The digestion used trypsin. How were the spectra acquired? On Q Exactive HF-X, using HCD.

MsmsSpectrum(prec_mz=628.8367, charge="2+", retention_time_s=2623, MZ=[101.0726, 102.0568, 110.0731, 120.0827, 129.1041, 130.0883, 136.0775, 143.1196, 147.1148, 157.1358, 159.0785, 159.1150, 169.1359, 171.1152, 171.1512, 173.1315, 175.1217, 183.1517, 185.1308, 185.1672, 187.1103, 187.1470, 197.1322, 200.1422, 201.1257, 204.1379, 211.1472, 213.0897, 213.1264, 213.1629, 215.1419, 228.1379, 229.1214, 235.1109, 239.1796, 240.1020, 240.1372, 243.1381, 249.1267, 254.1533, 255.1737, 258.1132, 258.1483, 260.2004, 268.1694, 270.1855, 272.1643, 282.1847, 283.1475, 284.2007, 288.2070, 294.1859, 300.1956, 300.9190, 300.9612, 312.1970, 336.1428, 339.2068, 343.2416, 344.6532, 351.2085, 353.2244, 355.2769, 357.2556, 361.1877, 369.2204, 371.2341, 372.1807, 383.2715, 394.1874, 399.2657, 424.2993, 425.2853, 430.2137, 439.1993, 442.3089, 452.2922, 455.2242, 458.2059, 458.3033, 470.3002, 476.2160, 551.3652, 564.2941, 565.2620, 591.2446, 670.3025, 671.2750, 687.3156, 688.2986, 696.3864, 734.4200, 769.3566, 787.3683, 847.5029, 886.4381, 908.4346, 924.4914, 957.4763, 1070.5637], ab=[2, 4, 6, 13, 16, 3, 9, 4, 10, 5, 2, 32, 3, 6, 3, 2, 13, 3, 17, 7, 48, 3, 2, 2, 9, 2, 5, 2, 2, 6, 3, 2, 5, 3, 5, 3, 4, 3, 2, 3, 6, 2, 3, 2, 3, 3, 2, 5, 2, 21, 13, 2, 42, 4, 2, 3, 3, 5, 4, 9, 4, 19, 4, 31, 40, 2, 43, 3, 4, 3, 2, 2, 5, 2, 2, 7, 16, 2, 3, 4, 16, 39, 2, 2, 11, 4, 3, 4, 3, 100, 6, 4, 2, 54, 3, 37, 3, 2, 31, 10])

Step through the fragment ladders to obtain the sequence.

For precursor m/z 628.8367 and charge 2+: neutral mass 1255.659 Da.

y fragments, read from the C-terminus, starting with one water and one proton (19.018):
y1 175.1217: +156.1039 = R
y ion 361.1877: +186.0660 = a gap consistent with W, or A + D, or E + G
y ion 476.2160: +115.0283 = possibly D
y ion 591.2446: +115.0286 = D
y ion 688.2986: +97.0540 = P
y ion 787.3683: +99.0697 = V
y ion 886.4381: +99.0698 = V
y ion 957.4763: +71.0382 = A
y ion 1070.5637: +113.0874 = L/I
Remaining mass between the last y ion and MH+: 186.10 = a gap consistent with S + V

b ladder from the N-terminus, baseline proton = 1.007:
b2 187.1103: +186.1030 = a gap consistent with S + V
b3 300.1956: +113.0853 = L/I
b4 371.2341: +71.0385 = A
b5 470.3002: +99.0661 = V

Combined: <186.1030>LAVVPD<115.0283><186.0660>R. These steps give only the mass of each gap. Any L could be I.

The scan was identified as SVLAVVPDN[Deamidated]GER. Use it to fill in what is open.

SV accounts for the 186.1030 gap (calc. 186.100).
N[Deamidated] accounts for the 115.0283 gap (calc. 115.027).
GE accounts for the 186.0660 gap (calc. 186.064).
Calculated mass 1255.641 Da; observed 1255.659 Da.

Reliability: 0.99
What each peak is:
y1+ 175.1217
y3+ 361.1877
y4+ 476.2160
y5+ 591.2446
y6+ 688.2986
y6++ 344.6532
y7+ 787.3683
y7++ 394.1874
y8+ 886.4381
y9+ 957.4763
y10+ 1070.5637
b2+ 187.1103
b3+ 300.1956
b4+ 371.2341
b5+ 470.3002
y4-H2O+ 458.2059
y6-NH3+ 671.2750
y6-NH3++ 336.1428
y7-H2O+ 769.3566
b3-H2O+ 282.1847
b4-H2O+ 353.2244
b5-H2O+ 452.2922
b6-H2O+ 551.3652
a2+ 159.1150
a5+ 442.3089
int AV-CO 143.1196
int LA-CO 157.1358
int VP-CO 169.1359
int AV 171.1152
int LA 185.1308
int VL-CO 185.1672
int VP 197.1322
int PD 213.0897
int VL 213.1629
int AVV 270.1855
int VLA 284.2007
int VLAV 383.2715
immonium E 102.0568